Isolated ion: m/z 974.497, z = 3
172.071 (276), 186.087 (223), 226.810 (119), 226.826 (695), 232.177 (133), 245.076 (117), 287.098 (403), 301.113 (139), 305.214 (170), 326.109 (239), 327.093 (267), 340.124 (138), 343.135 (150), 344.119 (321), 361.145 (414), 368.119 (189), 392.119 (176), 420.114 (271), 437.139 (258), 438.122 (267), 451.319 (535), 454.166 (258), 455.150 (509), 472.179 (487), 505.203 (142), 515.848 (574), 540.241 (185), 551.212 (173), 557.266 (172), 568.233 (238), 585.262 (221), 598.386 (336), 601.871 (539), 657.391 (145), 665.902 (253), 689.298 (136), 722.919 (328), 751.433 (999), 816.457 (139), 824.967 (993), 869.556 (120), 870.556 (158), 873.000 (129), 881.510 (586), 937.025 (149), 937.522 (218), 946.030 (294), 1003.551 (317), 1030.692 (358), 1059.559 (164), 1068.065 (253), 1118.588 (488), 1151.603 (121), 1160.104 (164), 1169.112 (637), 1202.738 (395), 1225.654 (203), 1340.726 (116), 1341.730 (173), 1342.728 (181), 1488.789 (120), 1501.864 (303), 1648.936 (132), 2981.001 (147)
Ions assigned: 172.071 is b2; 186.087 is internal GQ; 245.076 is internal ED; 287.098 is b3; 301.113 is internal DGQ; 305.214 is cleaved tag; 326.109 is b4-H2O; 327.093 is b4-NH3; 344.119 is b4; 451.319 is y1; 454.166 is b5-H2O; 455.150 is b5-NH3; 472.179 is b5; 515.848 is y3++; 557.266 is a6; 568.233 is b6-NH3; 585.262 is b6; 598.386 is y2; 601.871 is y5++; 657.391 is y6-NH3++; 665.902 is y6++; 722.919 is y7++; 751.433 is y8++; 816.457 is y9-NH3++; 824.967 is y9++; 873.000 is y10-NH3++; 881.510 is y10++; 937.025 is y11-H2O++; 937.522 is y11-NH3++; 946.030 is y11++; 1003.551 is y12++; 1030.692 is y3; 1059.559 is y13-NH3++; 1068.065 is y13++; 1118.588 is y14++; 1160.104 is y15-H2O++; 1169.112 is y15++; 1202.738 is y5; 1225.654 is y16++; 1501.864 is y8; 1648.936 is y9
Putative peptide: NGDGQITTEDELFGNQGDK[TMTpro]FK[TMTpro]
Confidence in the match: firm
Cleavages seen: 18 of 20
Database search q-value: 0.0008
Organism: Bdellovibrio bacteriovorus
Residues whose order the peaks leave open: N1-G2, G17-D18

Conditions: The protease used was trypsin. Instrument of acquisition: Orbitrap Fusion Lumos.